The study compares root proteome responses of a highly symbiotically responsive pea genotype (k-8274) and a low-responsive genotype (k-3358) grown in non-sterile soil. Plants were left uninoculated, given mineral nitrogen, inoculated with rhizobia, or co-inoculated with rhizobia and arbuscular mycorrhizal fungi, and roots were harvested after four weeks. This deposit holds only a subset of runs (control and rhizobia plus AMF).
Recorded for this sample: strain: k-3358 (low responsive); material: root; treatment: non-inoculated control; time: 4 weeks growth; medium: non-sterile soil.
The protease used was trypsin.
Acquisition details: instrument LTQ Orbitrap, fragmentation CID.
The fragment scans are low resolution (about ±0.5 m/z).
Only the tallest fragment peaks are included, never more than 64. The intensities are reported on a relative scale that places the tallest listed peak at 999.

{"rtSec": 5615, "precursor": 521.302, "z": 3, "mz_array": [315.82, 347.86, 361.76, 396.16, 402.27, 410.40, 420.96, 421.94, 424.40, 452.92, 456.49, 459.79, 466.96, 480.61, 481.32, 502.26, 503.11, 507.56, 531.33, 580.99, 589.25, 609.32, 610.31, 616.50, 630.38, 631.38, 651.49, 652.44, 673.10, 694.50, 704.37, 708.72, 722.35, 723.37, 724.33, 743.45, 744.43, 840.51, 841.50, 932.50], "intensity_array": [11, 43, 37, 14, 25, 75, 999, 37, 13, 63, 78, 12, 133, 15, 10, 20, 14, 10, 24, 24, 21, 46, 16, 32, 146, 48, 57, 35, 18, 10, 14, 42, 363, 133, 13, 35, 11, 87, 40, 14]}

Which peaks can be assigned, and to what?
m/z 402.27: y4
m/z 531.33: y5
m/z 630.38: y6
m/z 743.45: y7
m/z 840.51: y8
m/z 420.96: y8++
m/z 456.49: y9++
m/z 722.35: b7
m/z 361.76: b7++
m/z 410.40: b8++
m/z 932.50: b9
m/z 466.96: b9++
m/z 580.99: b11++
m/z 616.50: b12++
m/z 631.38: y6 isotope
m/z 723.37: b7 isotope
m/z 744.43: y7 isotope
m/z 841.50: y8 isotope

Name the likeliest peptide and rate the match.
* LSHEALAPLVEAALK 0.99